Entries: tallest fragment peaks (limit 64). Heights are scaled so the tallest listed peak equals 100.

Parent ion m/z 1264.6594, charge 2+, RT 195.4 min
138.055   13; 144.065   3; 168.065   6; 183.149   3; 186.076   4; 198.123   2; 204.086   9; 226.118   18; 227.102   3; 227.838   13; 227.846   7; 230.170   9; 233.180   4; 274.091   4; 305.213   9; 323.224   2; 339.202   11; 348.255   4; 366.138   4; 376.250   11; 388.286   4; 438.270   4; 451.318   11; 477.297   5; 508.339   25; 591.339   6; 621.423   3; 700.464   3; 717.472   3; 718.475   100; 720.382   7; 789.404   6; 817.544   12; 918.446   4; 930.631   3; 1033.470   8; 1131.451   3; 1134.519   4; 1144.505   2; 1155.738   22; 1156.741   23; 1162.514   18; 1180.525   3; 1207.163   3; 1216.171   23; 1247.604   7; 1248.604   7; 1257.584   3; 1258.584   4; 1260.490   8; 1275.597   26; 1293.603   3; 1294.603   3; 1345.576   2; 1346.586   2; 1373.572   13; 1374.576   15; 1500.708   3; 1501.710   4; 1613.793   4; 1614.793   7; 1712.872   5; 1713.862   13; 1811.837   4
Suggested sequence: [TMTpro]-ATNES[Phospho]EDEIPQLVPIGK[TMTpro]
Probability correct: 0.99
Calculated monoisotopic mass: 2527.3068 Da | Error: -1.0 ppm | Matched intensity: 71% | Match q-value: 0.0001 | From protein: Ribosomal L1 domain-containing protein 1 (RSL1D1, O76021) | Measured neutral mass: 2527.304 Da
Fragment assignments:
* 198.12 = internal PQ-CO
* 226.12 = internal PQ
* 305.21 = tag ion
* 339.20 = internal IPQ
* 348.26 = a1
* 376.25 = b1
* 438.27 = internal PQLV
* 451.32 = y1
* 477.30 = b2
* 508.34 = y2
* 591.34 = b3
* 621.42 = y3
* 700.46 = y4-H2O
* 718.48 = y4
* 720.38 = b4
* 789.40 = b5-H3PO4
* 817.54 = y5
* 918.45 = b6-H3PO4
* 930.63 = y6
* 1033.47 = b7-H3PO4
* 1131.45 = b7
* 1155.74 = y8
* 1156.74 = y8 isotope
* 1162.51 = b8-H3PO4
* 1260.49 = b8
* 1275.60 = b9-H3PO4
* 1345.58 = a9
* 1346.59 = a9 isotope
* 1373.57 = b9
* 1374.58 = b9 isotope
* 1500.71 = b11-H3PO4
* 1501.71 = b11-H3PO4 isotope
* 1613.79 = b12-H3PO4
* 1614.79 = b12-H3PO4 isotope
* 1712.87 = b13-H3PO4

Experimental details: Organism(s): Homo sapiens. Sample details: method: TMTpro 18-plex, Orbitrap HCD MS2. Digestion enzyme: trypsin. Frag. method: HCD.